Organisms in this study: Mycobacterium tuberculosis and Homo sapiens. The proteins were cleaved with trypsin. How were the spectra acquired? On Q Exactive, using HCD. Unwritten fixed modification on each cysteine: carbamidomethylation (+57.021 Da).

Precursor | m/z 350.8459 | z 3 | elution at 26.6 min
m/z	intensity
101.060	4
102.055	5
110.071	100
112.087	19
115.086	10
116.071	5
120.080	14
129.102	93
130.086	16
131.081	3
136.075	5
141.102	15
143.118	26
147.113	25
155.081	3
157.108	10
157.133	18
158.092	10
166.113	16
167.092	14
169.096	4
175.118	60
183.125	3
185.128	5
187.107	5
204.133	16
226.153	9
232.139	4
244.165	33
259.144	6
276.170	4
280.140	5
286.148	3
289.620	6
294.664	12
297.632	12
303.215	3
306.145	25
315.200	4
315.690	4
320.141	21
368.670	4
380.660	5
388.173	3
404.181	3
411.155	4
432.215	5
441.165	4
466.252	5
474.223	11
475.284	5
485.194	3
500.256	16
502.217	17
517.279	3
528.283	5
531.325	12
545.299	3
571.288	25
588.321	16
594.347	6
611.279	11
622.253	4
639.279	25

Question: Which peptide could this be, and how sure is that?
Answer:
- RACNHPAPK: 99%

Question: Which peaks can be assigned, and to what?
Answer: imm. H 110.071 | imm. R-NH3 112.087 | y1-H2O 129.102 | y1-NH3 130.086 | y1 147.113 | y2-H2O 226.153 | y2 244.165 | y3 315.200 | b5²⁺ 320.141 | b6²⁺ 368.670 | b3 388.173 | b7²⁺ 404.181 | a4 474.223 | b4-NH3 485.194 | b4 502.217 | a5 611.279 | b5-NH3 622.253 | b5 639.279

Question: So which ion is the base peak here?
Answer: m/z 110.071 is imm. H: the immonium ion of histidine.

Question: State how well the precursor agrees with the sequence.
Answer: The expected m/z is 350.8469, making the error -2.9 ppm.

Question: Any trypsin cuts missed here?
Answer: Yes, 1; the enzyme did not cut after R1.

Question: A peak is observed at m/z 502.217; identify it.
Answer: m/z 502.217 corresponds to b4, i.e. the first 4 residues (RACN), charge 1+.